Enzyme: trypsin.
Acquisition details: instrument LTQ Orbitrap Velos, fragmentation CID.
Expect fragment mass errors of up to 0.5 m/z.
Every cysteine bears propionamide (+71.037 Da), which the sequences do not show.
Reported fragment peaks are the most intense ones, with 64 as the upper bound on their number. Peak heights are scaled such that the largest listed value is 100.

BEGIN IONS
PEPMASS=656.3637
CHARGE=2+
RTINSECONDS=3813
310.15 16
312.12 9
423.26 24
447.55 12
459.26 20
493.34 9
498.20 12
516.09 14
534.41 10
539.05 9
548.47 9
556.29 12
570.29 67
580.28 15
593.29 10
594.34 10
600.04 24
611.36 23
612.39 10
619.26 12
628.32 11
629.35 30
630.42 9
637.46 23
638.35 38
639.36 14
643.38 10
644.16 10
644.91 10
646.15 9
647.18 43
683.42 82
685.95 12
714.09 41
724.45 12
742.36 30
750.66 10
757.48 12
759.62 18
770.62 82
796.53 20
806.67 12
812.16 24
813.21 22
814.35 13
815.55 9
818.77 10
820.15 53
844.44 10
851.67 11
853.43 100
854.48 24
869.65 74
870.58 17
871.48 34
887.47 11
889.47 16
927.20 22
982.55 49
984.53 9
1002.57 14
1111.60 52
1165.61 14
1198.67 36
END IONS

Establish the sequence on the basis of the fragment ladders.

The precursor is at m/z 656.3637, its charge is 2+, and its neutral mass is 1310.713 Da.

The y series is read from the C-terminus and starts from water plus a proton (19.018):
y2 310.15: +291.13 = perhaps K/Q + Y (order unknown)
y3 423.26: +113.11 = L/I
y4 570.29: +147.03 = F
y5 683.42: +113.13 = L/I
y6 796.53: +113.11 = L/I
y7 853.43: +56.90 = G
y8 982.55: +129.12 = E
y9 1111.60: +129.05 = E
y10 1198.67: +87.07 = S
The last y ion falls 113.05 short of MH+, which corresponds to L/I

b ladder (N-terminus first), start = proton (1.007):
b? 459.26: +458.25 = a gap of unknown composition
b? 629.35: +170.09 = perhaps A + V, or G + L/I (order unknown)
b? 742.36: +113.01 = L/I
b? 889.47: +147.11 = F
b? 1002.57: +113.10 = L/I
b? 1165.61: +163.04 = Y
Interval from the last b ion to the full peptide (MH+ less H2O): 128.10 = K/Q

Result: ISEEGILFLYK, 1310.712 Da (calculated). Caveat: nothing in these steps tells L from I or K from Q.

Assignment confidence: 99%
Ions assigned: y2 = 310.15; b3-H2O = 312.12; y3 = 423.26; b4 = 459.26; b5-H2O = 498.20; y9++ = 556.29; y4 = 570.29; y10++ = 600.04; b6-H2O = 611.36; b6-H2O iso1 = 612.39; b6 = 629.35; b6 iso1 = 630.42; prec-H2O++ = 647.18; y5 = 683.42; b7-H2O = 724.45; b7 = 742.36; y6 = 796.53; y7 = 853.43; y7 iso1 = 854.48; b8-H2O = 871.48; b8 = 889.47; y8 = 982.55; b9-H2O = 984.53; b9 = 1002.57; y9 = 1111.60; b10 = 1165.61; y10 = 1198.67